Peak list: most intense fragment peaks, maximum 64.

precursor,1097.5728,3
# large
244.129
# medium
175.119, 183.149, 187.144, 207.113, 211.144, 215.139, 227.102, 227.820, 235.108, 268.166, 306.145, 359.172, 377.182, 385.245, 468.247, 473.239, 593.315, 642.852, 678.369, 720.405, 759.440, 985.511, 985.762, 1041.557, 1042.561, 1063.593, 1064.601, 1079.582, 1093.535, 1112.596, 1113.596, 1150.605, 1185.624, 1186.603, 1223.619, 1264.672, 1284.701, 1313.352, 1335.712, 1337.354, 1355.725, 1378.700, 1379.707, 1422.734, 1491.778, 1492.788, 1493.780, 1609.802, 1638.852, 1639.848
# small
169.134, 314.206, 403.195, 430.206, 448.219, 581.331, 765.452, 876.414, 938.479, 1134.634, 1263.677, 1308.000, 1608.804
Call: EYVDGRGVPVLVAVEVDASGQAWQLALSYAK
Assignment confidence: fairly high, 90%
Modified residues: none | Molecular formula: C149H232N38O46 | Theoretical neutral mass: 3289.6983 Da | Error: -0.5 ppm | Cleavages seen: 13 of 30 | Observed mass: 3289.697 Da
Labelled peaks: y_4 (468.247), y_5 (581.331), y_7 (765.452), y_9 (1079.582), y_10 (1150.605), y_12 (1335.712), y_13 (1422.734), y_14 (1493.780), y_15 (1608.804), b_8 (876.414), b_11 (1185.624), b_11^2 (593.315), b_12 (1284.701), b_12^2 (642.852), b_13 (1355.725), b_13^2 (678.369), b_8-NH3^2 (430.206), y_15+i (1609.802)

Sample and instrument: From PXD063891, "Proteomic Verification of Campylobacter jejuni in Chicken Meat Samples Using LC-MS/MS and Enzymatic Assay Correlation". Enzymatic digestion was performed using trypsin. The data come from Orbitrap Exploris 240.